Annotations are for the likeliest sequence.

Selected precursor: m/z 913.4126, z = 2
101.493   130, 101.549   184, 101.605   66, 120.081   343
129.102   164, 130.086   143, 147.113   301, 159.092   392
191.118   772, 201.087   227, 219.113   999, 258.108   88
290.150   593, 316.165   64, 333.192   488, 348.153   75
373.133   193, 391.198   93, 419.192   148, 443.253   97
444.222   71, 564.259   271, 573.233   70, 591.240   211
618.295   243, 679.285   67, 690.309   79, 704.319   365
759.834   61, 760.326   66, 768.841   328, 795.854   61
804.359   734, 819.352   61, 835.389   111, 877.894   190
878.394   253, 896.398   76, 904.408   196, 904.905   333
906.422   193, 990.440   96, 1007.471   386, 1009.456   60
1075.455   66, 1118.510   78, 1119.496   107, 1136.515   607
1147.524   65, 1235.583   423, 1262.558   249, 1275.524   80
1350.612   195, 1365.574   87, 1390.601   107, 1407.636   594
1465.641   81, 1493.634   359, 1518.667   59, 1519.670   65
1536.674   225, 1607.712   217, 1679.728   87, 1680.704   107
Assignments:
| m/z | ion |
|---|---|
| 147.113 | y1 +K |
| 333.192 | y2 +W |
| 564.259 | y4 +CQ |
| 679.285 | y5 +D |
| 835.389 | y6 +R |
| 906.422 | y7 +A |
| 1007.471 | y8 +T |
| 1136.515 | y9 +E |
| 1235.583 | y10 +V |
| 618.295 | y10^2 |
| 1350.612 | y11 +D |
| 1407.636 | y12 +G |
| 704.319 | y12^2 |
| 1536.674 | y13 +E |
| 768.841 | y13^2 |
| 1607.712 | y14 +A |
| 804.359 | y14^2 |
| 877.894 | y15^2 +F |
| 219.113 | b2 +AF |
| 290.150 | b3 +A |
| 419.192 | b4 +E |
| 591.240 | b6 +GD |
| 690.309 | b7 +V |
| 819.352 | b8 +E |
| 1262.558 | b12 |
| 1365.574 | b13 +C |
| 1493.634 | b14 +Q |
| 129.102 | y1-H2O |
| 130.086 | y1-NH3 |
| 316.165 | y2-NH3 |
| 444.222 | y3-NH3 |
| 990.440 | y8-NH3 |
| 1118.510 | y9-H2O |
| 1119.496 | y9-NH3 |
| 1390.601 | y12-NH3 |
| 1518.667 | y13-H2O |
| 759.834 | y13-H2O^2 |
| 760.326 | y13-NH3^2 |
| 573.233 | b6-H2O |
| 191.118 | a2 |
| 391.198 | a4 |
| 1465.641 | a14 |
| 904.408 | parent-H2O^2 |
| 904.905 | parent-NH3^2 |
| 201.087 | int AE |
| 258.108 | int AEG |
| 348.153 | int FAE |
| 373.133 | int AEGD |
| 120.081 | imm. F |
| 159.092 | imm. W |
| 878.394 | y15^2+i |
| 1519.670 | y13-H2O+i |
Leading candidate: AFAEGDVETARDCQWK 0.99
Calculated monoisotopic mass: 1824.8101 Da; Share of listed intensity explained: 92%; Bond coverage: 15 of 15; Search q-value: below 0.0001; Residues whose order the peaks leave open: none

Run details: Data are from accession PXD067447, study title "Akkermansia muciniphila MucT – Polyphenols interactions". Organism: Akkermansia muciniphila ATCC BAA-835. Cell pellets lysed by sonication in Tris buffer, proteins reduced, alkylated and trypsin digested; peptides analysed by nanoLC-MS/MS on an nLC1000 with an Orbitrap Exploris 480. Recorded for this sample: strain: MucT (ATCC BAA-835); material: cells; medium: basal medium; treatment: vehicle control; time: 21 h. Proteolysis was carried out with trypsin. Run on Orbitrap Exploris 480, fragmented with HCD.